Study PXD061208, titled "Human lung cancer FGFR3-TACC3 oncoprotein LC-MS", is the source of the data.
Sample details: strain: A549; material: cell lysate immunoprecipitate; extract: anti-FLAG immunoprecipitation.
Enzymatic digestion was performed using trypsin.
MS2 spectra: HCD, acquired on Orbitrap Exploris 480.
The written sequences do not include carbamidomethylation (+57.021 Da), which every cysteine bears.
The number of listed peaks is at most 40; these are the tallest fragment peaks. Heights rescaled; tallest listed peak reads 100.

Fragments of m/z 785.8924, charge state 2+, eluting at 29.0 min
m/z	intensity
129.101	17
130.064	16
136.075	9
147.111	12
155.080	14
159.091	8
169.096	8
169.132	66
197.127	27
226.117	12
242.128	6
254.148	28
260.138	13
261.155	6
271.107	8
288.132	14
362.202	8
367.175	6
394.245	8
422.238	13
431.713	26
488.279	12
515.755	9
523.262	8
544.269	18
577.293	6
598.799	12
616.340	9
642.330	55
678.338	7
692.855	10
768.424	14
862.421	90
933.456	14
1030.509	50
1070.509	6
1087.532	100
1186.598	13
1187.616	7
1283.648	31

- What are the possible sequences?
  WTPVGPAPSTSQSQK
P(correct): 0.99

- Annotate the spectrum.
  [(129.101, "y1-H2O"), (147.111, "y1"), (155.080, "int. GP"), (159.091, "imm. W"), (169.096, "int. PA"), (169.132, "int. PV-CO"), (197.127, "int. PV"), (226.117, "int. GPA"), (254.148, "int. PVG"), (260.138, "a2"), (288.132, "b2"), (362.202, "y3"), (367.175, "b3-H2O"), (422.238, "int. PVGPA"), (431.713, "y8++"), (515.755, "y10++"), (523.262, "b5-H2O"), (544.269, "y11++"), (577.293, "y5"), (642.330, "y13++"), (678.338, "y6"), (692.855, "y14++"), (862.421, "y8"), (933.456, "y9"), (1030.509, "y10"), (1070.509, "y11-NH3"), (1087.532, "y11"), (1186.598, "y12"), (1283.648, "y13")]

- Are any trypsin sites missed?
  Missed sites: 0.

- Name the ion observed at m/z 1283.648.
  The m/z 1283.648 peak is y13, meaning the last 13 residues (PVGPAPSTSQSQK), charge 1+.